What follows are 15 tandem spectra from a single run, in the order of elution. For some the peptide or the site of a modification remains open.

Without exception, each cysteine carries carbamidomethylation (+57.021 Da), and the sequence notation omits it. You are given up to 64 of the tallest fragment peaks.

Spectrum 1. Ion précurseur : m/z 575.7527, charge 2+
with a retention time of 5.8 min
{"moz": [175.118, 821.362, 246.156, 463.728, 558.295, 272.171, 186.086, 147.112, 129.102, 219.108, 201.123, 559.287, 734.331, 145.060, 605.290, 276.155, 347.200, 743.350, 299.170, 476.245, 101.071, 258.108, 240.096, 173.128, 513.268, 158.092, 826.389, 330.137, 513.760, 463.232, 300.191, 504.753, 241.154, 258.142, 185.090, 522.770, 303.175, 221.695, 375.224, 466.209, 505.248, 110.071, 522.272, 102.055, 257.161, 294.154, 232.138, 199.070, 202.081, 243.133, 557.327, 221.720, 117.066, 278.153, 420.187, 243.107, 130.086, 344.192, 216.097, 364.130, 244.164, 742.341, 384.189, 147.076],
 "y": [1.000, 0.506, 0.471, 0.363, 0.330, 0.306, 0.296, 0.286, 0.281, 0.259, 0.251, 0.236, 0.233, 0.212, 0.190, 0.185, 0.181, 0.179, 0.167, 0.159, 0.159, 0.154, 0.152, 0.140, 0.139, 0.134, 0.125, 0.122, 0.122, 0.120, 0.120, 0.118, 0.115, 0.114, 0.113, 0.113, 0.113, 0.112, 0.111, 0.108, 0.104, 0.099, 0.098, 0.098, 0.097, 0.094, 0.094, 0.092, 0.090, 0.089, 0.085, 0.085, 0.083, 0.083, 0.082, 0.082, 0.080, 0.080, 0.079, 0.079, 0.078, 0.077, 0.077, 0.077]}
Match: no peptide assigned
Measured neutral mass: 1149.491 Da

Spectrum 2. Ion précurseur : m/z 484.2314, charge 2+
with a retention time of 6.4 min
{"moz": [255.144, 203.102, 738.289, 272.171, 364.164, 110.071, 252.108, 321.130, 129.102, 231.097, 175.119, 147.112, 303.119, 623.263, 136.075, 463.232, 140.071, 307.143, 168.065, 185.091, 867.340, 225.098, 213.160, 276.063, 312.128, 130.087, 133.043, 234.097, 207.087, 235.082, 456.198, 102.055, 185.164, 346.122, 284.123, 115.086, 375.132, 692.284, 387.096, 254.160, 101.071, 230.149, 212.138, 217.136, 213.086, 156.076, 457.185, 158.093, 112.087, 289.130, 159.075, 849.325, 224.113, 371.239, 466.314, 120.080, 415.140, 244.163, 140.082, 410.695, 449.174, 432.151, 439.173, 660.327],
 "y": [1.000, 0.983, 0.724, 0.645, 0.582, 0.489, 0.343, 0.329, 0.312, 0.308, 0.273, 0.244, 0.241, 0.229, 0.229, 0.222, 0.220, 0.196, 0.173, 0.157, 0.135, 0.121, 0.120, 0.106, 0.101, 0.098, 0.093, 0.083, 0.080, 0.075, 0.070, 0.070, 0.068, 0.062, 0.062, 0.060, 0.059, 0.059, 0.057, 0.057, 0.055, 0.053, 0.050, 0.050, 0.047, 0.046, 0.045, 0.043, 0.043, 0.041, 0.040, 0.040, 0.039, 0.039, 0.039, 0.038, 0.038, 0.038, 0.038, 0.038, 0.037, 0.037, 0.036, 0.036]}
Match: unknown
Measured neutral mass: 966.448 Da
Part of the spectrum fits: TEDCVGCK [z=2] - y1 147.112, b2 231.097, y2 307.143, b3 346.122, y3 364.164, y4 463.232, y5 623.263, y6 738.289

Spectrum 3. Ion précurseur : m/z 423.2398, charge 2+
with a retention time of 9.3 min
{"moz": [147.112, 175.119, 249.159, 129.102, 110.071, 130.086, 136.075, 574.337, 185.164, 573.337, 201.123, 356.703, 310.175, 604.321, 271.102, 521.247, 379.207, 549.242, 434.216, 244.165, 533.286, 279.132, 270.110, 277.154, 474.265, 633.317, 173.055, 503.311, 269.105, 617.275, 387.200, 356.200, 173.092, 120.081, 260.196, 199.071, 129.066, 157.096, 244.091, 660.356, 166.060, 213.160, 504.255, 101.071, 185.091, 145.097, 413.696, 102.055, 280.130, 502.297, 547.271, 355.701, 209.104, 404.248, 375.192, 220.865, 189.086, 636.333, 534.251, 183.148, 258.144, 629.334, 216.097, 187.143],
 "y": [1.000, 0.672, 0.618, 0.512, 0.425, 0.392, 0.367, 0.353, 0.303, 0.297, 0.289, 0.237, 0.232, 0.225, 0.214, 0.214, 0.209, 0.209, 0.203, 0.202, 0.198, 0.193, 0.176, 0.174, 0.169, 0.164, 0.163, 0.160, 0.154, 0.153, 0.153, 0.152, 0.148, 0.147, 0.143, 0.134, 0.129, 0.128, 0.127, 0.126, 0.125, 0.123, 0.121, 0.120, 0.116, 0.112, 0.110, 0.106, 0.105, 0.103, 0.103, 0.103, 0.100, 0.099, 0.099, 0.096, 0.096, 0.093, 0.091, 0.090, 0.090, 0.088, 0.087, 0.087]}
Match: no reliable match
Measured neutral mass: 844.465 Da

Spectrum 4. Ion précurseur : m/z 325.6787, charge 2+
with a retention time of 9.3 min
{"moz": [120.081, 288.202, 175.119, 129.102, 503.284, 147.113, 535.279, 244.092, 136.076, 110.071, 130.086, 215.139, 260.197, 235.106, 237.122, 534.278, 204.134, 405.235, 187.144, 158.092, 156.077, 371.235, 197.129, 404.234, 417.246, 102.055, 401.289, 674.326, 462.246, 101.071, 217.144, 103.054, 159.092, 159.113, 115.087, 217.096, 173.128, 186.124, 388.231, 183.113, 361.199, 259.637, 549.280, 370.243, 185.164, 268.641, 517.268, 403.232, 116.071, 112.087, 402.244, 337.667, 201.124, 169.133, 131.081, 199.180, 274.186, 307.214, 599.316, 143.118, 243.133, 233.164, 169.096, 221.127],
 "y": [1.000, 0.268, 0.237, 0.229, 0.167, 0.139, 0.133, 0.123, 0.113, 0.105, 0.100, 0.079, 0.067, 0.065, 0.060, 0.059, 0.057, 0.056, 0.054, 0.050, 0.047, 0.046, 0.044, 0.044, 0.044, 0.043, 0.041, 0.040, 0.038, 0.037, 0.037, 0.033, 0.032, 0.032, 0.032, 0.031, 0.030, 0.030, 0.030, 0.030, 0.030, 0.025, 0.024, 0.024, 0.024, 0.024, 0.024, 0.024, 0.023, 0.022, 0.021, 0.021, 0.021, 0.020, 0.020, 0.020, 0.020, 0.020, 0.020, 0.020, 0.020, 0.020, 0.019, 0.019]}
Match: no confident match
Measured neutral mass: 649.343 Da

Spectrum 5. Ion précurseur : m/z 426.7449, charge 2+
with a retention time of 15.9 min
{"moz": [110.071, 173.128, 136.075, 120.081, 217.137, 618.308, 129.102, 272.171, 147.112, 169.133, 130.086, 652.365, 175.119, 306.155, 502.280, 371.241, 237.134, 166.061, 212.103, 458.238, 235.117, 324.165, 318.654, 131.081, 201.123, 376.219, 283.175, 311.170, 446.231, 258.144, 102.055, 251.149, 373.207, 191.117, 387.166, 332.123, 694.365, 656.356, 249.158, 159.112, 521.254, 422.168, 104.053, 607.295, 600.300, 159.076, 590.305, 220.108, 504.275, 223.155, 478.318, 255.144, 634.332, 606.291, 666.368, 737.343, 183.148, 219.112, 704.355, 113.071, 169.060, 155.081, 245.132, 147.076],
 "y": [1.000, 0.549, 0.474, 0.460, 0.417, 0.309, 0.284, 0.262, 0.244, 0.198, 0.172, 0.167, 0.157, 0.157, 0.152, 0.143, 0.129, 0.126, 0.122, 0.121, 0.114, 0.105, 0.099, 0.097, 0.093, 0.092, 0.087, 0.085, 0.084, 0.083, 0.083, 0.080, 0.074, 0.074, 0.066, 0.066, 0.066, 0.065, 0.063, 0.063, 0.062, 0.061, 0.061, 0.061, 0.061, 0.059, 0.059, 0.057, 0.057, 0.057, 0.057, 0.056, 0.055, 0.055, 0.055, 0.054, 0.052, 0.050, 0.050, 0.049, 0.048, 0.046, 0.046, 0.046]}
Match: unidentified
Measured neutral mass: 851.475 Da

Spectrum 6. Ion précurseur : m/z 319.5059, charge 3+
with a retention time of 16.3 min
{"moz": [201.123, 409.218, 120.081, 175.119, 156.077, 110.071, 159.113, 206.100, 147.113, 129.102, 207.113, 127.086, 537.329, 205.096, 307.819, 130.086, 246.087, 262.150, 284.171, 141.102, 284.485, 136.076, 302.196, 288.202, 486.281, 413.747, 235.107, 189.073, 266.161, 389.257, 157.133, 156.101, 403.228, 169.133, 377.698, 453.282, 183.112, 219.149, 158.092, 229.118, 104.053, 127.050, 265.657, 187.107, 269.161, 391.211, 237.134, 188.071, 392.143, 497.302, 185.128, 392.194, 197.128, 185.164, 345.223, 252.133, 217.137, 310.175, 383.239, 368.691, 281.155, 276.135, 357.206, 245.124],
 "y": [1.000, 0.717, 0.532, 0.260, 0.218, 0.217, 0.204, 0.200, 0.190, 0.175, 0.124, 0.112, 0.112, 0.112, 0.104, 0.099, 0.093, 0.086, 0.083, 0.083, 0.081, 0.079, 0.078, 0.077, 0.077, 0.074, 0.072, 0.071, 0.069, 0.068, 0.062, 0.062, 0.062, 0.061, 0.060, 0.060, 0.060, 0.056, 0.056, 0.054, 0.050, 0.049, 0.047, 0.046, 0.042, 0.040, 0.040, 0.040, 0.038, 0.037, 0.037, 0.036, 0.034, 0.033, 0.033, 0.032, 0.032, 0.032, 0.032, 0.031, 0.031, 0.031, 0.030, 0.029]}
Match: NPVDFVHK at M+1, 0.25
Measured neutral mass: 955.496 Da (M+1 peak)
Interpreted peaks:
147.113  y1 +K
284.171  y2 +H
383.239  y3 +V
265.657  y4++ +F
281.155  y7+++ +PVD
129.102  y1-H2O
130.086  y1-NH3
266.161  y2-H2O
110.071  immonium H
120.081  immonium F

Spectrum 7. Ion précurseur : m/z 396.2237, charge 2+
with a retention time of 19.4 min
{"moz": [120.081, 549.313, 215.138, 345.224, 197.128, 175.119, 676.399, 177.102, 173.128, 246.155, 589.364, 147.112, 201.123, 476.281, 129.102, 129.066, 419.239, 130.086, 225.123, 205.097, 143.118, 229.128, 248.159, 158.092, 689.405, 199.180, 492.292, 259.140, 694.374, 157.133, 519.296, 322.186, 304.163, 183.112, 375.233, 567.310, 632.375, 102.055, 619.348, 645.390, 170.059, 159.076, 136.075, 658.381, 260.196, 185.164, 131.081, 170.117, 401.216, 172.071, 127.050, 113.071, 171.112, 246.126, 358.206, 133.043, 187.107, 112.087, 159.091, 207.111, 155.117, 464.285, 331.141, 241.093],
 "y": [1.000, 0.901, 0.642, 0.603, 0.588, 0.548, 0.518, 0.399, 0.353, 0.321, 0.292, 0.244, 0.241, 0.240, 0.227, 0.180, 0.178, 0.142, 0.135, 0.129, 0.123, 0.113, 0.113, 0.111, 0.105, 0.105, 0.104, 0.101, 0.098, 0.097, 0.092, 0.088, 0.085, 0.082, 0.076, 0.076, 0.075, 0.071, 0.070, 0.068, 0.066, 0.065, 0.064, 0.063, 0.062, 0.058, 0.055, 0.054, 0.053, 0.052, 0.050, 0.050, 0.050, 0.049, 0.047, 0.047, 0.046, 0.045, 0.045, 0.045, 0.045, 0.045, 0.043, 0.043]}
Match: EIGFVAR, 0.90
Precursor mass error: -1.1 ppm; Measured neutral mass: 790.433 Da
Interpreted peaks:
175.119  y1 +R
246.155  y2 +A
345.224  y3 +V
492.292  y4 +F
549.313  y5 +G
158.092  y1-NH3
229.128  y2-NH3
225.123  b2-H2O
102.055  a1
215.138  a2
143.118  int. IG-CO
171.112  int. IG
177.102  int. GF-CO
205.097  int. GF
304.163  int. GFV
112.087  immonium R-NH3
120.081  immonium F

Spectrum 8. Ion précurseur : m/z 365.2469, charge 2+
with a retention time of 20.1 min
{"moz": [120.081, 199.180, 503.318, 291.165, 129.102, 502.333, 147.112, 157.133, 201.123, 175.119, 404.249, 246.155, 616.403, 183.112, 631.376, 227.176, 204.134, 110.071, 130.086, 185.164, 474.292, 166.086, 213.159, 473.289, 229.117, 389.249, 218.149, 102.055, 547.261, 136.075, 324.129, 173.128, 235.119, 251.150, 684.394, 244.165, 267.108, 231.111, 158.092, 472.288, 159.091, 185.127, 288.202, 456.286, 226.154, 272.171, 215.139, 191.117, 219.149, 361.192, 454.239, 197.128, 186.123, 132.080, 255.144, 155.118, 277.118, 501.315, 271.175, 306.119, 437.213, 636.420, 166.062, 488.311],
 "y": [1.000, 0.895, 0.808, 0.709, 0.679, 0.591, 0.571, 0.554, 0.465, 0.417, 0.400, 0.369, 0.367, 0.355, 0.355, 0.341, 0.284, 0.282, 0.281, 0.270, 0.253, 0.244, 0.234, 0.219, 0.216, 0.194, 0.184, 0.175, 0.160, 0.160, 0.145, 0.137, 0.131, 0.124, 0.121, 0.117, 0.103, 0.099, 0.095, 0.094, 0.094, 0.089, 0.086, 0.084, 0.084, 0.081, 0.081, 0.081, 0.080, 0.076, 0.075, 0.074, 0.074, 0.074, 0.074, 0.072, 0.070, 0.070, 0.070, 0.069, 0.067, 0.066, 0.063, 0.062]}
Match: ILVLSGK, 0.95
Precursor mass error: -0.5 ppm; Measured neutral mass: 728.479 Da
Interpreted peaks:
147.112  y1 +K
204.134  y2 +G
291.165  y3 +S
404.249  y4 +L
503.318  y5 +V
616.403  y6 +L
227.176  b2 +IL
129.102  y1-H2O
130.086  y1-NH3
186.123  y2-H2O
199.180  a2

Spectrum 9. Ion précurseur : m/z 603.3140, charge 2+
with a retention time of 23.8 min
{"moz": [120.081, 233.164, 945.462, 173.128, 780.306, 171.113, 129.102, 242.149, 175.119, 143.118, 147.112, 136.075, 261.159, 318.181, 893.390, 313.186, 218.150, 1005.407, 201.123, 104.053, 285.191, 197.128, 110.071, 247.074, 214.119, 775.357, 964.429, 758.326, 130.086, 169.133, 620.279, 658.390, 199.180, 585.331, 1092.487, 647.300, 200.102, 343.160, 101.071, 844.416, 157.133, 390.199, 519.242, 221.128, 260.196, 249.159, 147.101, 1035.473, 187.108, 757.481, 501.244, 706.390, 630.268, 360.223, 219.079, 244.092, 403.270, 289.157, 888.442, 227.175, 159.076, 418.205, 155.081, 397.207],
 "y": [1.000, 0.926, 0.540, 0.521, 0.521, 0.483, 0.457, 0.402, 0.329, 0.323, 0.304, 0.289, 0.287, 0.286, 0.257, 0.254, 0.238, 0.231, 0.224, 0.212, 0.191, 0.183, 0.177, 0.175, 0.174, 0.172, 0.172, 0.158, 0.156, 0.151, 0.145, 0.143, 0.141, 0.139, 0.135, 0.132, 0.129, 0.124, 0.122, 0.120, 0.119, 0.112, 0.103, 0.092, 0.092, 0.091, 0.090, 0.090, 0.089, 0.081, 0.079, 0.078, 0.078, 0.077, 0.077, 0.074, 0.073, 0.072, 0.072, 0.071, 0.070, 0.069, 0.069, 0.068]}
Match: FLGIQQEGDAK, 0.99
Precursor mass error: +3.8 ppm; Measured neutral mass: 1204.613 Da
Interpreted peaks:
147.112  y1 +K
218.150  y2 +A
390.199  y4 +GD
519.242  y5 +E
647.300  y6 +Q
775.357  y7 +Q
888.442  y8 +I
945.462  y9 +G
261.159  b2 +FL
318.181  b3 +G
129.102  y1-H2O
130.086  y1-NH3
201.123  y2-NH3
630.268  y6-NH3
758.326  y7-NH3
233.164  a2
244.092  int. GDA
101.071  immonium Q
120.081  immonium F

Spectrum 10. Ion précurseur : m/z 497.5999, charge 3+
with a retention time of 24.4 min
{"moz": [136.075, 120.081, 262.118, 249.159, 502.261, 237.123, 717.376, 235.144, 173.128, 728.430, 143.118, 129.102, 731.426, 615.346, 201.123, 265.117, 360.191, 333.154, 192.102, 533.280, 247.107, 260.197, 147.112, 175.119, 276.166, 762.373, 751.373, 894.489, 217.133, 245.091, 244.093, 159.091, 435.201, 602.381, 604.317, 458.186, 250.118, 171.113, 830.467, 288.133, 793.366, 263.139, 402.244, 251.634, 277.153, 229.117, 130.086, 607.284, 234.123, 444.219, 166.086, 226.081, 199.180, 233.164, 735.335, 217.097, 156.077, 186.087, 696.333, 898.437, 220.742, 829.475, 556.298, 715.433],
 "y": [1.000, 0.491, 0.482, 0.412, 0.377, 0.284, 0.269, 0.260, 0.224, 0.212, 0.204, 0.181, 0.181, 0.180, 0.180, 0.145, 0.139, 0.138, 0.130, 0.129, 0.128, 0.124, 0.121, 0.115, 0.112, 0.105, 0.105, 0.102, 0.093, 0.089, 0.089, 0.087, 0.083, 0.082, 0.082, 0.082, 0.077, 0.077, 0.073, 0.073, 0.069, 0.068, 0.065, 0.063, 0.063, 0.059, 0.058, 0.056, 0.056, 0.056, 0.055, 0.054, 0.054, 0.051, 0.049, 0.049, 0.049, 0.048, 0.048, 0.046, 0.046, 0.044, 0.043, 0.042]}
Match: unknown
Measured neutral mass: 1489.778 Da

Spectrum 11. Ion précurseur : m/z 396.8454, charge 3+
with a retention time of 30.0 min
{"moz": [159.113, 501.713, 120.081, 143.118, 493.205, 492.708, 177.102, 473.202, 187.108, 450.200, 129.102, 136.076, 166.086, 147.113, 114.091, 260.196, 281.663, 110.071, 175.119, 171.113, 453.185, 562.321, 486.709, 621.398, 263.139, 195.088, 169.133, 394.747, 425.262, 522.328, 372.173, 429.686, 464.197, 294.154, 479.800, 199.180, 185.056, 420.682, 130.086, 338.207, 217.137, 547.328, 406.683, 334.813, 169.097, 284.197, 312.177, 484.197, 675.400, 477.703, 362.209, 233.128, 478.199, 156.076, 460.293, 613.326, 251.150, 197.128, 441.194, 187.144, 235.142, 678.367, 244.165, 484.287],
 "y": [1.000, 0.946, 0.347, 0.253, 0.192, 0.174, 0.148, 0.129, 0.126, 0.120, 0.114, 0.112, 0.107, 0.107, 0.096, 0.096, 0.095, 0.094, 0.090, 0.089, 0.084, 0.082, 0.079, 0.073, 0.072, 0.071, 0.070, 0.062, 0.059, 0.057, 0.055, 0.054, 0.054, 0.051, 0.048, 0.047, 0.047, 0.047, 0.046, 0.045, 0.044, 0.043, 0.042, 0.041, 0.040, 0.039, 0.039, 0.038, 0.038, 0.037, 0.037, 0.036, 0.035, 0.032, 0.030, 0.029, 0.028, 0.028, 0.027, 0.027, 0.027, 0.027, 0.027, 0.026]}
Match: no reliable match
Measured neutral mass: 1187.514 Da

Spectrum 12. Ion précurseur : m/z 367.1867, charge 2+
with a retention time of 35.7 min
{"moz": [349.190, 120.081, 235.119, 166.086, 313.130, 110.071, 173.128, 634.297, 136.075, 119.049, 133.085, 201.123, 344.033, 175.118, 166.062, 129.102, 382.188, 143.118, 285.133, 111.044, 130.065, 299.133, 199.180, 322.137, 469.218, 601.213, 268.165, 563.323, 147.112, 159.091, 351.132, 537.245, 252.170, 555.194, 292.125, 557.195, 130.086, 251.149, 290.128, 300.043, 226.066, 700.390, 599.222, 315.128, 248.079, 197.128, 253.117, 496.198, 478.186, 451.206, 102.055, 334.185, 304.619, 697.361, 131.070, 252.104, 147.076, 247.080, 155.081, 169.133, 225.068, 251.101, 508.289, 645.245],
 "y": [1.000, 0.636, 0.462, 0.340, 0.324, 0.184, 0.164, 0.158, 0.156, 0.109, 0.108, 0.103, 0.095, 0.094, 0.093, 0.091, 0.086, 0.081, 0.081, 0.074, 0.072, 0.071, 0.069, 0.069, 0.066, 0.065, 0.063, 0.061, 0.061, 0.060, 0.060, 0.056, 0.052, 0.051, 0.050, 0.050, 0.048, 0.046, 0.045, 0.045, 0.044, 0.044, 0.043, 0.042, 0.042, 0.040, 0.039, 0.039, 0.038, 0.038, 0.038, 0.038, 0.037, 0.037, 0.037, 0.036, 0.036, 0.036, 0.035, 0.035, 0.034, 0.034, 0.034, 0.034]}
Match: no confident match
Measured neutral mass: 732.359 Da

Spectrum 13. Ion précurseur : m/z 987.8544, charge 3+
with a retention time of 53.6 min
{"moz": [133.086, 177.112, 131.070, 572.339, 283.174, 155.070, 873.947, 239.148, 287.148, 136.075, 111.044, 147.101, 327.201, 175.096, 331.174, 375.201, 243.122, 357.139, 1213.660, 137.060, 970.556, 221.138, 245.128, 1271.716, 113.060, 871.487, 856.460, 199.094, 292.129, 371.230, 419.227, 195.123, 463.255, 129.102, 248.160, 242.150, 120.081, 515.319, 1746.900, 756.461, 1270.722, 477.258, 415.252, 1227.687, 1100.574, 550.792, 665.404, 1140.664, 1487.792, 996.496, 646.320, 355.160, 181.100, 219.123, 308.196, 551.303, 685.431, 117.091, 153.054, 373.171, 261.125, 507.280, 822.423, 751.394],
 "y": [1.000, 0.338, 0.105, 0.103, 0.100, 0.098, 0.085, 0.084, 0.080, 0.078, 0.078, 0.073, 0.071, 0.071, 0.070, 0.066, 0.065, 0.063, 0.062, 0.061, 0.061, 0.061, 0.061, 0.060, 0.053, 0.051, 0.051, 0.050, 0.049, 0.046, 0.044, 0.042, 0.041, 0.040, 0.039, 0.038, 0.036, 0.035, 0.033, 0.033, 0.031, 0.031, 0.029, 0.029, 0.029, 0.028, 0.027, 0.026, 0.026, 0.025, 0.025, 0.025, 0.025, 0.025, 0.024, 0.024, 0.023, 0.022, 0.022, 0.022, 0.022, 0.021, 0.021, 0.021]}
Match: none found
Measured neutral mass: 2960.541 Da

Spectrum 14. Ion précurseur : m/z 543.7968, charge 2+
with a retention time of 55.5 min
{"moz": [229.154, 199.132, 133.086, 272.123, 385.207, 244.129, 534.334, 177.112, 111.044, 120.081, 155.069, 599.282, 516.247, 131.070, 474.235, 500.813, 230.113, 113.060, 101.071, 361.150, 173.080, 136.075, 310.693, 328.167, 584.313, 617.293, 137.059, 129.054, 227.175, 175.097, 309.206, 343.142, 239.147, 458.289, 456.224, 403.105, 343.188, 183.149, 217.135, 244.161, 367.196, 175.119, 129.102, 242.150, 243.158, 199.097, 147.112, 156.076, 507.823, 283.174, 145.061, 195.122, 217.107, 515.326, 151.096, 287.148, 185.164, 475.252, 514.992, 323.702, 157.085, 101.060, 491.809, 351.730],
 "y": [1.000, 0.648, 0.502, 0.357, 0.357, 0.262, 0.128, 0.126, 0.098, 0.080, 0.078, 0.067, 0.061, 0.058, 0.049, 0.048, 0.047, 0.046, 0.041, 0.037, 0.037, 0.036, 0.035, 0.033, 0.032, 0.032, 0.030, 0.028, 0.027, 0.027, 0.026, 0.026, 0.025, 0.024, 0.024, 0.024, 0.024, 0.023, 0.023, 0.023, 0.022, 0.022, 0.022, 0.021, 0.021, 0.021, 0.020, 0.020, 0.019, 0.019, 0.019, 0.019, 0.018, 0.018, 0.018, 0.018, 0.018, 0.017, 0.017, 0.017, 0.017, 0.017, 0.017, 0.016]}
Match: none found
Measured neutral mass: 1085.579 Da

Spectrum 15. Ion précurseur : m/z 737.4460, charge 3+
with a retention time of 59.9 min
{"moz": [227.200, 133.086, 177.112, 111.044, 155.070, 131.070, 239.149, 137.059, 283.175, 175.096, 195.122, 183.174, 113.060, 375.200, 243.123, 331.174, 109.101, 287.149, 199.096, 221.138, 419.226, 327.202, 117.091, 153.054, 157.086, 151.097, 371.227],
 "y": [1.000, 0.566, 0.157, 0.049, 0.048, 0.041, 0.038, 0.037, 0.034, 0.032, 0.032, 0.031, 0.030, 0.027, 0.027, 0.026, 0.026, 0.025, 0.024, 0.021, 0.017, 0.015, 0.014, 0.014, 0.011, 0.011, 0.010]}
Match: no reliable match
Measured neutral mass: 2209.316 Da

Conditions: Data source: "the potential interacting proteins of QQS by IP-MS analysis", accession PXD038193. This one is from Arabidopsis thaliana. Sample details: material: anthers; time: flower stage 12-15; genotype: wild type; extract: anti-FLAG immunoprecipitation. The protein sample was treated with trypsin for digestion. Instrument: LTQ (fragmentation by HCD).